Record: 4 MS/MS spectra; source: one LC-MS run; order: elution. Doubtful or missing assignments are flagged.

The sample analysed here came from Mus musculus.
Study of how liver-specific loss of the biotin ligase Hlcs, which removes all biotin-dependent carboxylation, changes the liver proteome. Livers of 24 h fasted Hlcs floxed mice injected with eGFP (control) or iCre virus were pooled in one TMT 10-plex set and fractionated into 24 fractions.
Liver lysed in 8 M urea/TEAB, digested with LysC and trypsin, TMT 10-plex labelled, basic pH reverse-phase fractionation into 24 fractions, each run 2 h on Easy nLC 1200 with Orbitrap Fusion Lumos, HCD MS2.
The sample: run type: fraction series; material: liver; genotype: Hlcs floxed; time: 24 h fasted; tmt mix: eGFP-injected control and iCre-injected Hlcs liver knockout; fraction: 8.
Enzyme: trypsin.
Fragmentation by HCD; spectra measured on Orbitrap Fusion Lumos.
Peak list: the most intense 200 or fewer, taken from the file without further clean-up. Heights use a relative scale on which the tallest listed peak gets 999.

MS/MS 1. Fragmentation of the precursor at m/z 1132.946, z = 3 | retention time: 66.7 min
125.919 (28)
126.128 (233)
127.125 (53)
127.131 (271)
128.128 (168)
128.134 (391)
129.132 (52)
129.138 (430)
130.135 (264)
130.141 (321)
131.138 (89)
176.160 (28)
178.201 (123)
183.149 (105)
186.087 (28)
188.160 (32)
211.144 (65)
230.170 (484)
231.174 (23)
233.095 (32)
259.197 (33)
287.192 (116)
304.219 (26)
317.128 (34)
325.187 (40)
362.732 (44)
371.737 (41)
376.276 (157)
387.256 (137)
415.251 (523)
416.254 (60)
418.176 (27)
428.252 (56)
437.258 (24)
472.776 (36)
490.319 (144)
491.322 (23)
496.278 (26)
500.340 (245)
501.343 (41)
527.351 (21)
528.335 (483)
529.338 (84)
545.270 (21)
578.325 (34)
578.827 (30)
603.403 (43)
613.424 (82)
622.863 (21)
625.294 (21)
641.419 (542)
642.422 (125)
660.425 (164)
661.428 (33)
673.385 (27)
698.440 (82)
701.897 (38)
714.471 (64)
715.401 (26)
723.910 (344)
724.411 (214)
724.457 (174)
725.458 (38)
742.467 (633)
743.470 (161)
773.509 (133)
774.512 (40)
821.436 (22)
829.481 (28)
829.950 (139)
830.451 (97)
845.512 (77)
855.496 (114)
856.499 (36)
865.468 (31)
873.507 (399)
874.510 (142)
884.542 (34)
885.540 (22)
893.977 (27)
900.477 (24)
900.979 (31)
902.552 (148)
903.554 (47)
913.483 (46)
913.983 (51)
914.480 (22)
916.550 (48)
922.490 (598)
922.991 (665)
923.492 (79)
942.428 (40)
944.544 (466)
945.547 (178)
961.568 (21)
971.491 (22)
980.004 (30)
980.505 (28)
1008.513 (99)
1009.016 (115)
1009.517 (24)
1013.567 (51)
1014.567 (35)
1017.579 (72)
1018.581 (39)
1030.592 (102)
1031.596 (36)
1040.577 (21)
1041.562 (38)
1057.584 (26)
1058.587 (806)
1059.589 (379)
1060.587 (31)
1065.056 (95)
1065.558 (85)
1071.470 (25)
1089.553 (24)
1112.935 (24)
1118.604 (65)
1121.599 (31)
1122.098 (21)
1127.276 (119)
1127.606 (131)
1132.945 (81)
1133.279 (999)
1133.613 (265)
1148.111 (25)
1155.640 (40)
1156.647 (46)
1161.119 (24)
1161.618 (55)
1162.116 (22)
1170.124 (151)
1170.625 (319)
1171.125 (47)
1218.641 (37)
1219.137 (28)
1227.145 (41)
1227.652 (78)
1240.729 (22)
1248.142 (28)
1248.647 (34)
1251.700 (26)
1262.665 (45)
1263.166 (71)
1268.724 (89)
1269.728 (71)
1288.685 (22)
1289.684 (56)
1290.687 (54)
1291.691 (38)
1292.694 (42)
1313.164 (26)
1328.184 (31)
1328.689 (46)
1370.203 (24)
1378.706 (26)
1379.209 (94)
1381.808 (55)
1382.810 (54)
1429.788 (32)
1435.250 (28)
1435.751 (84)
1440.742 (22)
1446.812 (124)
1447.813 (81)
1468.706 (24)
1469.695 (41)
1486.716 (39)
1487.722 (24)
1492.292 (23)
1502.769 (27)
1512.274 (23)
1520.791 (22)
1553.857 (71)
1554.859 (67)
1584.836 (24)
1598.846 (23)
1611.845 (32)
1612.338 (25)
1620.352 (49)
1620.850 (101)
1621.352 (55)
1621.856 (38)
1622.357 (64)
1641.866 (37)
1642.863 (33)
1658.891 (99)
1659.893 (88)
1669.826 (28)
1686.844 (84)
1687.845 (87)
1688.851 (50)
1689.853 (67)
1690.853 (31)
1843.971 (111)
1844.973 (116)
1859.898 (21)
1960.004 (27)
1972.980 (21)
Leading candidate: [TMT6plex]-GQILTMANPIIGN[Deamidated]GGAPDTTARDELGLNK[TMT6plex]
Confidence: almost certain
PTMs: a TMT 6/10/11-plex tag on the N-terminus, deamidation on N13 and a TMT 6/10/11-plex tag on K29 | Intensity explained: 81% | Stretches of unproven order: P17-D18, A21-R22
Fragment ions: 126.128 (reporter ion) | 127.125 (reporter ion) | 127.131 (reporter ion) | 128.128 (reporter ion) | 128.134 (reporter ion) | 129.132 (reporter ion) | 129.138 (reporter ion) | 130.135 (reporter ion) | 130.141 (reporter ion) | 131.138 (reporter ion) | 183.149 (internal PI-CO) | 186.087 (internal AN) | 211.144 (internal PI) | 230.170 (intact tag) | 231.174 (intact tag isotope) | 233.095 (internal TM) | 259.197 (a1) | 287.192 (b1) | 317.128 (internal MAN) | 325.187 (internal NPI) | 376.276 (y1) | 387.256 (y5²⁺) | 415.251 (b2) | 416.254 (b2 isotope) | 418.176 (internal TMAN) | 490.319 (y2) | 491.322 (y2 isotope) | 496.278 (internal PIIGN[Deamidated]) | 500.340 (a3) | 501.343 (a3 isotope) | 528.335 (b3) | 529.338 (b3 isotope) | 603.403 (y3) | 613.424 (a4) | 622.863 (y9²⁺) | 641.419 (b4) | 642.422 (b4 isotope) | 660.425 (y4) | 661.428 (y4 isotope) | 673.385 (y10²⁺) | 714.471 (a5) | 715.401 (y11-NH3²⁺) | 723.910 (y11²⁺) | 724.411 (y11²⁺ isotope) | 724.457 (b5-H2O) | 725.458 (b5-H2O isotope) | 742.467 (b5) | 743.470 (b5 isotope) | 773.509 (y5) | 774.512 (y5 isotope) | 821.436 (y13-NH3²⁺) | 829.950 (y13²⁺) | 830.451 (y13²⁺ isotope) | 845.512 (a6) | 855.496 (b6-H2O) | 856.499 (b6-H2O isotope) | 865.468 (y14²⁺) | 873.507 (b6) | 874.510 (b6 isotope) | 884.542 (y6-H2O) | 885.540 (y6-H2O isotope) | 893.977 (y15²⁺) | 902.552 (y6) | 903.554 (y6 isotope) | 913.483 (y16-H2O²⁺) | 913.983 (y16-H2O²⁺ isotope) | 914.480 (y16-H2O²⁺ 2nd isotope) | 916.550 (a7) | 922.490 (y16²⁺) | 922.991 (y16²⁺ isotope) | 923.492 (y16²⁺ 2nd isotope) | 944.544 (b7) | 945.547 (b7 isotope) | 971.491 (y17-NH3²⁺) | 980.004 (y17²⁺) | 980.505 (y17²⁺ isotope) | 1008.513 (y18²⁺) | 1009.016 (y18²⁺ isotope) | 1009.517 (y18²⁺ 2nd isotope) | 1017.579 (y7) | 1018.581 (y7 isotope) | 1030.592 (a8) | 1031.596 (a8 isotope) | 1040.577 (b8-H2O) | 1041.562 (b8-NH3) | 1058.587 (b8) | 1059.589 (b8 isotope) | 1060.587 (b8 2nd isotope) | 1065.056 (y19²⁺) | 1065.558 (y19²⁺ isotope) | 1121.599 (y20²⁺) | 1122.098 (y20²⁺ isotope) | 1127.276 (precursor-NH3³⁺) | 1127.606 (precursor-NH3³⁺ isotope) | 1132.945 (precursor³⁺) | 1155.640 (b9) | 1156.647 (y8-NH3) | 1161.119 (y21-H2O²⁺) | 1161.618 (y21-NH3²⁺) | 1162.116 (y21-NH3²⁺ isotope) | 1170.124 (y21²⁺) | 1170.625 (y21²⁺ isotope) | 1171.125 (y21²⁺ 2nd isotope) | 1218.641 (y22-NH3²⁺) | 1219.137 (y22-NH3²⁺ isotope) | 1227.145 (y22²⁺) | 1227.652 (y22²⁺ isotope) | 1240.729 (a10) | 1248.142 (b23²⁺) | 1248.647 (b23²⁺ isotope) | 1251.700 (b10-NH3) | 1262.665 (y23²⁺) | 1263.166 (y23²⁺ isotope) | 1268.724 (b10) | 1269.728 (b10 isotope) | 1328.184 (y24²⁺) | 1328.689 (y24²⁺ isotope) | 1370.203 (y25-NH3²⁺) | 1378.706 (y25²⁺) | 1381.808 (b11) | 1382.810 (b11 isotope) | 1429.788 (y11-NH3) | 1435.250 (y26²⁺) | 1435.751 (y26²⁺ isotope) | 1446.812 (y11) | 1447.813 (y11 isotope) | 1502.769 (b28-NH3²⁺) | 1553.857 (b13) | 1554.859 (b13 isotope) | 1641.866 (y13-NH3) | 1642.863 (y13-NH3 isotope) | 1658.891 (y13) | 1659.893 (y13 isotope) | 1843.971 (y16) | 1844.973 (y16 isotope)

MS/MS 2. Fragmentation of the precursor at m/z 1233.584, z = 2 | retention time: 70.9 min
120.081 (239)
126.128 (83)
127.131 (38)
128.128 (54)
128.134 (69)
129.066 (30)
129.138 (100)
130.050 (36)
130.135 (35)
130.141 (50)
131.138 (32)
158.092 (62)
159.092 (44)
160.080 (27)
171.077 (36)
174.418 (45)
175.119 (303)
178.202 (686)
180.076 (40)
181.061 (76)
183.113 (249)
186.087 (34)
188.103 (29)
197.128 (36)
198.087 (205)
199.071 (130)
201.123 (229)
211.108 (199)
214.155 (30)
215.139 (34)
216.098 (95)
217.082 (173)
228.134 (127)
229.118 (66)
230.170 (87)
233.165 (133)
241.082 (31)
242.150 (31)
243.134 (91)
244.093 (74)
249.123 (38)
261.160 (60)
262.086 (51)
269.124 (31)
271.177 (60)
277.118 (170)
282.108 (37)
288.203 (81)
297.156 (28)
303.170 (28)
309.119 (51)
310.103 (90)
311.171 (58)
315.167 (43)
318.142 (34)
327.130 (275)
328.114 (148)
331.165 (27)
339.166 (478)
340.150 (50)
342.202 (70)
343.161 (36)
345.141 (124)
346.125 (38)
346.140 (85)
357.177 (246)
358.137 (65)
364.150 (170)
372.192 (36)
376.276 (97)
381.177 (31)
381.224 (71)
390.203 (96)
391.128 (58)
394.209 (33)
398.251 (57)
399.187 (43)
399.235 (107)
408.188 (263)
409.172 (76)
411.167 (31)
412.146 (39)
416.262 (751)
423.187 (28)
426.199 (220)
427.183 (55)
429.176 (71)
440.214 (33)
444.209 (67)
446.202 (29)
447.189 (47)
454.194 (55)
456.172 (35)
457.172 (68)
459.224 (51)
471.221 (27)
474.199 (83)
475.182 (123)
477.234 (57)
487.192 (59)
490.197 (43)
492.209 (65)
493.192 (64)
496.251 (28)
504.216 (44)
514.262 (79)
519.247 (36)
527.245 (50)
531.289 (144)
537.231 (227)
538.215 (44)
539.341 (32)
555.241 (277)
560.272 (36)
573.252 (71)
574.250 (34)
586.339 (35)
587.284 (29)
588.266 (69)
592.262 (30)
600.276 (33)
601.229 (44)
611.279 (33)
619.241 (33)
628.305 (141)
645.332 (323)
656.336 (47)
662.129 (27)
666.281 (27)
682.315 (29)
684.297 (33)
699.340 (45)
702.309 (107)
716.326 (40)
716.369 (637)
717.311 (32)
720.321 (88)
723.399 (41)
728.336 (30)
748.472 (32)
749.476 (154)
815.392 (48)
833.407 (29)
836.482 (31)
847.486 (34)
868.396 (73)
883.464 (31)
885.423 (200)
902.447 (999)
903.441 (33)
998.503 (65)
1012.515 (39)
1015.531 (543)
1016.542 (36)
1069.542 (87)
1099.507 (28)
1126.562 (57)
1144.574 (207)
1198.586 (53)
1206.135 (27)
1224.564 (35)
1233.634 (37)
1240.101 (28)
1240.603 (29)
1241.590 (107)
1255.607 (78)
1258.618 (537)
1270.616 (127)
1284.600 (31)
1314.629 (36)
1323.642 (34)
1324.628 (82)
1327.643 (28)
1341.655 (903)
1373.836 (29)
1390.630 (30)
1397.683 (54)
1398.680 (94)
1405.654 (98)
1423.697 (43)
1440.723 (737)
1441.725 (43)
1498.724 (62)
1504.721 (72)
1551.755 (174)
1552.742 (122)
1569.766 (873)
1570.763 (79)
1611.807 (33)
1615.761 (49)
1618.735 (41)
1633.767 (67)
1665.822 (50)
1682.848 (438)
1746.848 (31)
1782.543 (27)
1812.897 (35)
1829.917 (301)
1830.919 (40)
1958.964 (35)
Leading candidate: EVQSEFIEVM[Oxidation]NEIWANDQIR
Confidence: almost certain
PTMs: oxidation on M10 | Intensity explained: 71% | Stretches of unproven order: E1-V2
Fragment ions: 120.081 (Imm-F) | 126.128 (reporter ion) | 127.131 (reporter ion) | 128.128 (reporter ion) | 128.134 (reporter ion) | 129.138 (reporter ion) | 130.135 (reporter ion) | 130.141 (reporter ion) | 131.138 (reporter ion) | 158.092 (y1-NH3) | 159.092 (Imm-W) | 175.119 (y1) | 186.087 (internal AN) | 188.103 (internal QS-CO) | 198.087 (internal QS-H2O) | 199.071 (internal SE-H2O) | 201.123 (a2) | 211.108 (b2-H2O) | 214.155 (internal QI-CO) | 215.139 (internal IE-CO) | 216.098 (internal QS) | 217.082 (internal SE) | 228.134 (internal VQ) | 229.118 (b2) | 233.165 (internal FI-CO) | 242.150 (internal QI) | 243.134 (internal IE) | 244.093 (internal NE) | 249.123 (internal EF-CO) | 261.160 (internal FI) | 262.086 (internal M[Oxidation]N) | 271.177 (y2-NH3) | 277.118 (internal EF) | 288.203 (y2) | 297.156 (internal VQS-H2O) | 315.167 (internal VQS) | 327.130 (internal QSE-H2O) | 339.166 (b3-H2O) | 340.150 (b3-NH3) | 342.202 (internal IEV) | 345.141 (internal QSE) | 346.140 (internal SEF-H2O) | 357.177 (b3) | 358.137 (internal NDQ) | 364.150 (internal SEF) | 372.192 (internal EFI-H2O) | 390.203 (internal EFI) | 391.128 (internal M[Oxidation]NE) | 398.251 (y3-H2O) | 399.235 (y3-NH3) | 416.262 (y3) | 426.199 (b4-H2O) | 427.183 (b4-NH3) | 429.176 (internal ANDQ) | 444.209 (b4) | 471.221 (internal NDQI) | 477.234 (internal SEFI) | 487.192 (internal WAND) | 490.197 (internal EVM[Oxidation]N) | 492.209 (internal QSEF) | 504.216 (internal M[Oxidation]NEI) | 514.262 (y4-NH3) | 519.247 (internal EFIE) | 531.289 (y4) | 555.241 (b5-H2O) | 573.252 (b5) | 574.250 (b5 isotope) | 628.305 (y5-NH3) | 645.332 (y5) | 699.340 (y6-NH3) | 702.309 (b6-H2O) | 716.369 (y6) | 720.321 (b6) | 815.392 (b7-H2O) | 833.407 (b7) | 885.423 (y7-NH3) | 902.447 (y7) | 998.503 (y8-NH3) | 1015.531 (y8) | 1016.542 (y8 isotope) | 1126.562 (y9-H2O) | 1144.574 (y9) | 1241.590 (y10-NH3) | 1258.618 (y10) | 1341.655 (y11-CH4SO) | 1405.654 (y11) | 1440.723 (y12-CH4SO) | 1441.725 (y12-CH4SO isotope) | 1504.721 (y12) | 1569.766 (y13-CH4SO) | 1570.763 (y13-CH4SO isotope) | 1615.761 (y13-H2O) | 1633.767 (y13) | 1682.848 (y14-CH4SO) | 1746.848 (y14) | 1829.917 (y15-CH4SO) | 1830.919 (y15-CH4SO isotope) | 1958.964 (y16-CH4SO)

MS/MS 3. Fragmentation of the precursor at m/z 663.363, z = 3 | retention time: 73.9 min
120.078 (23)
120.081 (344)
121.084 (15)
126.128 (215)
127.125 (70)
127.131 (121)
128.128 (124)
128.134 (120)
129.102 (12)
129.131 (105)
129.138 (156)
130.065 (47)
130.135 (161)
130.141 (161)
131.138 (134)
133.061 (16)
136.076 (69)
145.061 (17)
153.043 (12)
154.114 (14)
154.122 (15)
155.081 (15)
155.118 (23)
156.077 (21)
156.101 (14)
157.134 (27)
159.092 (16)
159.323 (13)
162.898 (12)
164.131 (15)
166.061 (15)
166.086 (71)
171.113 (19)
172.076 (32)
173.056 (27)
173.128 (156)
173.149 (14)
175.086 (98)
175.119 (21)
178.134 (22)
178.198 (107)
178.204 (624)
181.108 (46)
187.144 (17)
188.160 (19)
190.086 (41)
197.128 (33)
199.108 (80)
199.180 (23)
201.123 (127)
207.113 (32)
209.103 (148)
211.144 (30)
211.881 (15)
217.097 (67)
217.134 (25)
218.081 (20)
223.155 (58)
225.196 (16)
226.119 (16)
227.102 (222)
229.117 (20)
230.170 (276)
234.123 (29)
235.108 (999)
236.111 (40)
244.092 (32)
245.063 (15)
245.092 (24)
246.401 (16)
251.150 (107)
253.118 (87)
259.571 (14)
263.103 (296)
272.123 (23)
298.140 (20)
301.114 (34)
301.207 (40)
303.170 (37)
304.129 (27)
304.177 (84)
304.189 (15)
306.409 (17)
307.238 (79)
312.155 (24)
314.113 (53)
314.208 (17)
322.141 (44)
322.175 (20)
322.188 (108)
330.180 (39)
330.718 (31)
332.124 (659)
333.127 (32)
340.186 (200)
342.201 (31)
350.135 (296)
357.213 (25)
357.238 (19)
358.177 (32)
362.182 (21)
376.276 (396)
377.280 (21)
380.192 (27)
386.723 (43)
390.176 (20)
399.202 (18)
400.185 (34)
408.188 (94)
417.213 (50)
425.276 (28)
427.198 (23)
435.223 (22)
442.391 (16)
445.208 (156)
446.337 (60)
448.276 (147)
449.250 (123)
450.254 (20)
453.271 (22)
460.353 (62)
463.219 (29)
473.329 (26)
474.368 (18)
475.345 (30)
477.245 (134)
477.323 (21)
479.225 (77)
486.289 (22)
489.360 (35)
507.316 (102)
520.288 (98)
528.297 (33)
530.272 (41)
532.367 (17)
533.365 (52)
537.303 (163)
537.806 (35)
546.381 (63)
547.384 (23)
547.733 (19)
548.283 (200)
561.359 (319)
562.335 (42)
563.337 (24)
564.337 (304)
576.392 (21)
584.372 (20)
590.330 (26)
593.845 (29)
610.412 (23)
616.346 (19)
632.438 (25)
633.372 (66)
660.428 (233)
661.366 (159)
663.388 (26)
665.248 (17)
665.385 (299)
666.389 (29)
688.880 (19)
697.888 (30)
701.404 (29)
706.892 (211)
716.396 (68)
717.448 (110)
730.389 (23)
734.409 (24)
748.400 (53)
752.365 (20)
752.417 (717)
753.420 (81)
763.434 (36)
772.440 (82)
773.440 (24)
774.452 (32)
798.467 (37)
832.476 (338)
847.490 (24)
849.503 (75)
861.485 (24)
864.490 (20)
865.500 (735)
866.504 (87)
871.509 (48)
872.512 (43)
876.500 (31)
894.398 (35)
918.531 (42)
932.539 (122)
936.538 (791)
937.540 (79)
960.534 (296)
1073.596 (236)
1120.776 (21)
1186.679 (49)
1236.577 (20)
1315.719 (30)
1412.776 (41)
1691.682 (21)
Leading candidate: DFSLLPELHALSTGMK[TMT6plex]
Confidence: almost certain
PTMs: a TMT 6/10/11-plex tag on K16 | Intensity explained: 64% | Stretches of unproven order: D1-F2
Fragment ions: 120.081 (Imm-F) | 121.084 (Imm-F isotope) | 126.128 (reporter ion) | 127.125 (reporter ion) | 127.131 (reporter ion) | 128.128 (reporter ion) | 128.134 (reporter ion) | 129.131 (reporter ion) | 129.138 (reporter ion) | 130.135 (reporter ion) | 130.141 (reporter ion) | 131.138 (reporter ion) | 173.128 (internal SL-CO) | 181.108 (internal HA-CO) | 199.108 (internal PE-CO) | 201.123 (internal SL) | 209.103 (internal HA) | 211.144 (internal LP) | 223.155 (internal LH-CO) | 227.102 (internal PE) | 230.170 (intact tag) | 235.108 (a2) | 236.111 (a2 isotope) | 245.092 (b2-H2O) | 251.150 (internal LH) | 263.103 (b2) | 314.208 (internal SLL) | 322.141 (a3) | 322.175 (internal LPE-H2O) | 322.188 (internal LHA) | 332.124 (b3-H2O) | 333.127 (b3-H2O isotope) | 340.186 (internal LPE) | 350.135 (b3) | 362.182 (internal ELH-H2O) | 376.276 (y1) | 377.280 (y1 isotope) | 380.192 (internal ELH) | 435.223 (a4) | 445.208 (b4-H2O) | 453.271 (internal LLPE) | 463.219 (b4) | 477.245 (internal PELH) | 507.316 (y2) | 528.297 (y8-H2O²⁺) | 537.303 (y8²⁺) | 537.806 (y8²⁺ isotope) | 548.283 (internal PELHA) | 564.337 (y3) | 593.845 (y9²⁺) | 661.366 (internal PELHAL) | 665.385 (y4) | 666.389 (y4 isotope) | 697.888 (y11-H2O²⁺) | 706.892 (y11²⁺) | 734.409 (y5-H2O) | 752.417 (y5) | 753.420 (y5 isotope) | 763.434 (y12²⁺) | 847.490 (y6-H2O) | 865.500 (y6) | 866.504 (y6 isotope) | 918.531 (y7-H2O) | 936.538 (y7) | 937.540 (y7 isotope) | 1073.596 (y8) | 1186.679 (y9) | 1315.719 (y10) | 1412.776 (y11)

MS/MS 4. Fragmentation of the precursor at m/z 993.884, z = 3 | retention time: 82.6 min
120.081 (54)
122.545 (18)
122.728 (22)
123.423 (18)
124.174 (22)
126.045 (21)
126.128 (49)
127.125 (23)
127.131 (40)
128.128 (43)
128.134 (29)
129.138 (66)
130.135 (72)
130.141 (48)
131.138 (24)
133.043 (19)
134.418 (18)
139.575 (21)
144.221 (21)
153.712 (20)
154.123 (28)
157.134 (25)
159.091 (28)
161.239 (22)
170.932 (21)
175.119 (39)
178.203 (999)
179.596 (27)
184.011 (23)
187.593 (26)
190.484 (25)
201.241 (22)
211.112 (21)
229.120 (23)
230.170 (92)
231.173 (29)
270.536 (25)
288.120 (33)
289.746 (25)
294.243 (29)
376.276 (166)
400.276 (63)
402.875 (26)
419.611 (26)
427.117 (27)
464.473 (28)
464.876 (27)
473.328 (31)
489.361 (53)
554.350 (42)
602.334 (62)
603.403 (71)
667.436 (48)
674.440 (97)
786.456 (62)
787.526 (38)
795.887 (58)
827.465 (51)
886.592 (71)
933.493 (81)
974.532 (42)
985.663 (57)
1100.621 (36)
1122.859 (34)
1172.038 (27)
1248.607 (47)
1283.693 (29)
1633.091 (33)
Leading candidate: K[TMT6plex]EDIAM[Oxidation]WEVNEAFSVVVLANIK[TMT6plex]
Confidence: more likely than not
Other candidates: [TMT6plex]-KEDIAM[Oxidation]WEVNEAFSVVVLANIK[TMT6plex], less likely
Fragment ions, taking the likeliest candidate: 120.081 (Imm-F) | 126.128 (reporter ion) | 127.125 (reporter ion) | 127.131 (reporter ion) | 128.128 (reporter ion) | 128.134 (reporter ion) | 129.138 (reporter ion) | 130.135 (reporter ion) | 130.141 (reporter ion) | 131.138 (reporter ion) | 159.091 (Imm-W) | 230.170 (intact tag) | 231.173 (intact tag isotope) | 376.276 (y1) | 489.361 (y2) | 602.334 (b3) | 603.403 (y3) | 674.440 (y4) | 786.456 (b5) | 787.526 (y5) | 795.887 (b11²⁺) | 886.592 (y6) | 933.493 (b6) | 985.663 (y7) | 1248.607 (b8)